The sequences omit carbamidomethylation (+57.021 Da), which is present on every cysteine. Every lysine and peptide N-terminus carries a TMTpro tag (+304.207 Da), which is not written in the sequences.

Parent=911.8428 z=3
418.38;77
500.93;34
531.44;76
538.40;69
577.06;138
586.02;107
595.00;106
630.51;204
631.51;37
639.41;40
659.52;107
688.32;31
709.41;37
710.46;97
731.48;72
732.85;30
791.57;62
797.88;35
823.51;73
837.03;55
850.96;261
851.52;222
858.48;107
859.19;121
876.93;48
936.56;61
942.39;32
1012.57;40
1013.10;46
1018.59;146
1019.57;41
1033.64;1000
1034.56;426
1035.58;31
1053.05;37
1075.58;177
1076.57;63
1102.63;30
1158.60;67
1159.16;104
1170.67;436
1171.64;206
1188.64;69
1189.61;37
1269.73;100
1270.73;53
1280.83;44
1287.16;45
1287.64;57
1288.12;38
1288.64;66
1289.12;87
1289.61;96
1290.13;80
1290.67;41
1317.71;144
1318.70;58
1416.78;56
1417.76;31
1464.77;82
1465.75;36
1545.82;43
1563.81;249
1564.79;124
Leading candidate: ILVTGDDGLEFVHPLIATTVYR (0.99)
Modified residues: only the fixed ones
Monoisotopic mass: 2732.5074 Da
Intensity explained: 76%
Backbone bonds with an ion: 16 of 21
Protein: Cys-tRNA(Pro) deacylase YbaK (KY5_7030, A0A291QKF2)
Residues: 339-360
Precursor neutral mass: 2732.507 Da
Peak identities: y4 (538.40), y5 (639.41), y6 (710.46), y7 (823.51), y8 (936.56), y9 (1033.64), y10 (1170.67), y10 2+ (586.02), y11 (1269.73), y12 (1416.78), y15 2+ (858.48), y21 2+ (1158.60), b1 (418.38), b2 (531.44), b3 (630.51), b4 (731.48), b7 (1018.59), b8 (1075.58), b9 (1188.64), b9 2+ (595.00), b10 (1317.71), b10 2+ (659.52), b11 (1464.77), b11 2+ (732.85), b12 (1563.81), b13 2+ (850.96), b16 2+ (1012.57), b3 isotope (631.51), b7 isotope (1019.57), y9 isotope (1034.56), b8 isotope (1076.57), y10 isotope (1171.64), b9 isotope (1189.61), y11 isotope (1270.73), b10 isotope (1318.70), y12 isotope (1417.76), b11 isotope (1465.75), b12 isotope (1564.79)

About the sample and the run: Source organism: Streptomyces formicae. Experimental condition: material: whole-cell biomass; medium: SFM agar; time: 5 days growth. The protein sample was treated with trypsin for digestion. Tandem mass spectra were obtained on Orbitrap Eclipse by means of CID fragmentation. The fragment scans are low resolution (about ±0.5 m/z).